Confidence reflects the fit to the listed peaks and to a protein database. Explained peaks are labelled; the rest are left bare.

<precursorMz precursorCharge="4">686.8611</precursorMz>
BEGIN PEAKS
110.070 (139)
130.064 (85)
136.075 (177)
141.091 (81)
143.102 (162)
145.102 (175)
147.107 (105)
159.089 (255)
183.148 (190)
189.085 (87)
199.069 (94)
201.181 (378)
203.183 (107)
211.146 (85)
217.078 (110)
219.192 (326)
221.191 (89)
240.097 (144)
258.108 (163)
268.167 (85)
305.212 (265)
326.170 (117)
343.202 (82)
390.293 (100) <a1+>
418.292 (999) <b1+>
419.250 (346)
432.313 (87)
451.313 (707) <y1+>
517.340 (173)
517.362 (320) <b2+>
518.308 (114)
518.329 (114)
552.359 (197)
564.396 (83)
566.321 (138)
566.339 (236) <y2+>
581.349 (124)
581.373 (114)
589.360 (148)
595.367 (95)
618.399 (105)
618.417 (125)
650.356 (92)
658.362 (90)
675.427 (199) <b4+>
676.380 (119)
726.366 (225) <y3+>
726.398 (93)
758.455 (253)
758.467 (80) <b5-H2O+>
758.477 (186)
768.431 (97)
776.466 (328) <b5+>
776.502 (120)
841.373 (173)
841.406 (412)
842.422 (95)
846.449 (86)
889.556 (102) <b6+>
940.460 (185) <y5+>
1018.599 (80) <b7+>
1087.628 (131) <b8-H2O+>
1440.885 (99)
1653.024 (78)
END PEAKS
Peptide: [iTRAQ8plex]-IVTGTLESLSEQELVDC[Carbamidomethyl]DK[iTRAQ8plex] (0.99)
PTMs: an iTRAQ 8-plex tag on the N-terminus, carbamidomethylation on C17 and an iTRAQ 8-plex tag on K19; Chemical formula: C103[13C]14H198N28[15N]2O42S; Calculated mass: 2743.4411 Da; Precursor mass error: -9.4 ppm; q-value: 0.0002; Measured neutral mass: 2743.415 Da; Residues whose order the peaks leave open: T3-G4, S8-L14, V15-D16

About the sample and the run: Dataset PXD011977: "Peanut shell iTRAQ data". Source species: Arachis hypogaea. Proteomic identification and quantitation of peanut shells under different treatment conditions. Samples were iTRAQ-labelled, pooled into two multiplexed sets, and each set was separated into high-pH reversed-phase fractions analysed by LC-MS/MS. Sample details: run type: fraction series; material: shell; extract: high-pH reversed-phase peptide fraction; itraq channels: mixed treatment conditions. Digested with trypsin. The measurements were made on TripleTOF 5600.